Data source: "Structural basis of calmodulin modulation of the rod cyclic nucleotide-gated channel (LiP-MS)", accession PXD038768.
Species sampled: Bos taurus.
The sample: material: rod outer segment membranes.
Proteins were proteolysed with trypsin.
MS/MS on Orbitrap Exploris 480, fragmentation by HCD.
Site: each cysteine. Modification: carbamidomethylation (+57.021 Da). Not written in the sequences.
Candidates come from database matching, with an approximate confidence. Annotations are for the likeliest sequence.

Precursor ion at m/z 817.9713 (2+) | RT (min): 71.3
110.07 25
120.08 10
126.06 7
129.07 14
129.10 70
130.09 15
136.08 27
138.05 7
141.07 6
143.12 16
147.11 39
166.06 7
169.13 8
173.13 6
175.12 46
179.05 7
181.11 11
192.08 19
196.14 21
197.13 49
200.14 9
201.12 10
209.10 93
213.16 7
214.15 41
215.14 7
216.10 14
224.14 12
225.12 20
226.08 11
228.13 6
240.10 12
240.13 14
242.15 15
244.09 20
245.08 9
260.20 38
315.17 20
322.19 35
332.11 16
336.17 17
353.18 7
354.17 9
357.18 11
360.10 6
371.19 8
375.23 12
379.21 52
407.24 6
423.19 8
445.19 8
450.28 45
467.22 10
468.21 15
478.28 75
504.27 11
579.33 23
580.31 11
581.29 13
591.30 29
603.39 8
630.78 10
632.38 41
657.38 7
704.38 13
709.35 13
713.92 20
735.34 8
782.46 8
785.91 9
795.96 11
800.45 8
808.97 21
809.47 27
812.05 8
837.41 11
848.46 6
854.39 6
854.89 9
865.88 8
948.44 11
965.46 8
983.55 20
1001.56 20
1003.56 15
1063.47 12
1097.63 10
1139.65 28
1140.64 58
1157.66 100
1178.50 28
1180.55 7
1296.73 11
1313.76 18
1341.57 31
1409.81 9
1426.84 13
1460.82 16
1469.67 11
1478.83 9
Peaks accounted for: [(1157.66, "y10"), (209.10, "b2"), (478.28, "b5"), (1140.64, "y10-NH3"), (379.21, "b4"), (197.13, "internal-VP"), (175.12, "y1"), (450.28, "a5"), (632.38, "y5"), (322.19, "b3"), (1139.65, "y10-H2O"), (809.47, "precursor-H2O++ 13C"), (110.07, "immonium H"), (579.33, "y10++"), (808.97, "precursor-H2O++"), (713.92, "y13++"), (1313.76, "y12"), (1460.82, "b14"), (1003.56, "b10"), (1426.84, "y13"), (181.11, "a2"), (1296.73, "y12-NH3"), (201.12, "internal-VT"), (1409.81, "y13-NH3"), (782.46, "y14++"), (169.13, "internal-VP-CO"), (213.16, "internal-IV"), (657.38, "y12++"), (215.14, "internal-TL"), (173.13, "internal-VT-CO"), (848.46, "y7"), (407.24, "internal-HLGV")]
Candidate: AHLGVPIVTDSTLRR (99%)
Molecular formula: C71H123N23O21
Calculated monoisotopic mass: 1633.9264 Da
Cleavages seen: 8 of 14
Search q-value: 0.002
Source protein: Syntaxin-binding protein 1 (STXBP1, P61763)
Stretches of unproven order: P6-V8, T9-D10, S11-R14